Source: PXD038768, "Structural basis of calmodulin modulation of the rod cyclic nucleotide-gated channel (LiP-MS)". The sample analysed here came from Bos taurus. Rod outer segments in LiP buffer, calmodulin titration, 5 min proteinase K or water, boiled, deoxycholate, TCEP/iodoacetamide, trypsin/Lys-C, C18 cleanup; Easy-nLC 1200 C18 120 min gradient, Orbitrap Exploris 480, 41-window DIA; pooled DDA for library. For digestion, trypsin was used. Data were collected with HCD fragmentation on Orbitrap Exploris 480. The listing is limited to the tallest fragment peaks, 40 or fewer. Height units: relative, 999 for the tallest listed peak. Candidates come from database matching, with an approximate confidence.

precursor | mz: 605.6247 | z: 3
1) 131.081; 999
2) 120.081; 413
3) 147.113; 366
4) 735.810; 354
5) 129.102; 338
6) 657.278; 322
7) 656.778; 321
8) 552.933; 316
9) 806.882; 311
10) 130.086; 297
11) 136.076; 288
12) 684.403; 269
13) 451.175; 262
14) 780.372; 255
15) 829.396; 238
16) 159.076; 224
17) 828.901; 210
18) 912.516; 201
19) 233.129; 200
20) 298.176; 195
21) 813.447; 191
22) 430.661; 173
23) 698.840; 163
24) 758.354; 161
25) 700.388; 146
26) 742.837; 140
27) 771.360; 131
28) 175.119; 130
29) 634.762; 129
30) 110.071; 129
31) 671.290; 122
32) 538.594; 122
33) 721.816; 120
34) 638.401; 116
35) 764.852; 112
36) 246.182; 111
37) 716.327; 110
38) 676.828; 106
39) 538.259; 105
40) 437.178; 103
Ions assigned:
m/z 147.11: y1
m/z 246.18: y2
m/z 700.39: y6
m/z 698.84: y12 2+
m/z 780.37: y13 2+
m/z 828.90: y14 2+
m/z 552.93: y14 3+
m/z 159.08: b2
m/z 129.10: y1-H2O
m/z 130.09: y1-NH3
m/z 771.36: y13-H2O 2+
m/z 131.08: a2
m/z 136.08: immonium Y
m/z 829.40: y14 2+ M+1
Sequences that fit: {"SAPYAMLELTPEEVVK + a calcium ion in place of two protons (+37.947 Da) (site open)": "40%"}
Precursor neutral mass: 1813.852 Da